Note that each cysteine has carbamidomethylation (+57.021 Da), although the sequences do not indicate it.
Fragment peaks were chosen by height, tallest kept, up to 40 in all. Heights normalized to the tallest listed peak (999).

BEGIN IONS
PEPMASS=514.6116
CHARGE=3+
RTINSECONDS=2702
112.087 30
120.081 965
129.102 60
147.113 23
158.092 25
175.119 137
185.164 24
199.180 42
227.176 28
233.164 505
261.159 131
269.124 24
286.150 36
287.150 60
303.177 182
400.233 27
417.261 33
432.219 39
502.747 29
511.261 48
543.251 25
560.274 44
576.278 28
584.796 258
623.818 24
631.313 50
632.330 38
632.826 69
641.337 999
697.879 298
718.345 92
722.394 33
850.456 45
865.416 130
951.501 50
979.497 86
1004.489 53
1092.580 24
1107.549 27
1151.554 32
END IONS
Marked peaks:
175.119  y1+ +R
303.177  y2+ +Q
432.219  y3+ +E
560.274  y4+ +Q
631.313  y5+ +A
718.345  y6+ +S
865.416  y7+ +F
511.261  y8++ +R
584.796  y9++ +F
641.337  y10++ +L
697.879  y11++ +L
261.159  b2+ +FL
158.092  y1-NH3+
286.150  y2-NH3+
543.251  y4-NH3+
1004.489  y8-NH3+
502.747  y8-NH3++
1151.554  y9-NH3+
576.278  y9-NH3++
632.330  y10-H2O++
632.826  y10-NH3++
233.164  a2+
199.180  int LL-CO
227.176  int LL
417.261  int LFR
112.087  R-NH3 immonium
120.081  F immonium
What it could be:
  FLLFRFSAQEQR, probability 99%
PTMs: none
Calculated monoisotopic mass: 1540.8150 Da
Precursor error: -1.3 ppm
Intensity explained: 90%
Cleavages seen: 11 of 11

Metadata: The sample: run type: standard. How were the ions fragmented? By HCD. Material: synthetic peptides.